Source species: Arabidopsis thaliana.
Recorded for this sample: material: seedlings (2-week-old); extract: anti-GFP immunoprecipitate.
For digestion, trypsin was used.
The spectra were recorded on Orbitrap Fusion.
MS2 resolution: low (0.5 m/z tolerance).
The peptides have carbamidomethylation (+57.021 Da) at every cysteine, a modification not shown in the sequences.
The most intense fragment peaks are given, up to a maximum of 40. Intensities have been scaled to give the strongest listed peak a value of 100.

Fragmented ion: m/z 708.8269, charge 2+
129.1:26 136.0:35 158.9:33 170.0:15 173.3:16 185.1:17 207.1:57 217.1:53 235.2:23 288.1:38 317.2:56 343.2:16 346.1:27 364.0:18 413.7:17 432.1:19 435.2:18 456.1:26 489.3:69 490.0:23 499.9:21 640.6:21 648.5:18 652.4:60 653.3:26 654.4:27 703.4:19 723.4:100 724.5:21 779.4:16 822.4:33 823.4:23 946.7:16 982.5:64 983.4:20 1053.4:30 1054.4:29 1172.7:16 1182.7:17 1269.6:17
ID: FSEACVAYGDGLK (prob. 99%)
PTMs: only the fixed ones
Elemental formula: C62H93N15O21S
Calculated mass: 1415.6391 Da
Precursor error: +0.1 ppm
Explained intensity: 66%
Backbone bonds with an ion: 10 of 12
Protein match: Inactive TPR repeat-containing thioredoxin TTL3 (TTL3, Q9SIN1)
Protein positions: 474-486
Fragment assignments: 317.2: y3 +GLK, 432.1: y4 +D, 489.3: y5 +G, 652.4: y6 +Y, 723.4: y7 +A, 822.4: y8 +V, 982.5: y9 +C, 1053.4: y10 +A, 1182.7: y11 +E, 1269.6: y12 +S, 235.2: b2 +FS, 435.2: b4 +EA, 129.1: y1-H2O, 217.1: b2-H2O, 346.1: b3-H2O, 207.1: a2, 136.0: Imm-Y, 653.3: y6 13C, 724.5: y7 13C, 823.4: y8 13C, 983.4: y9 13C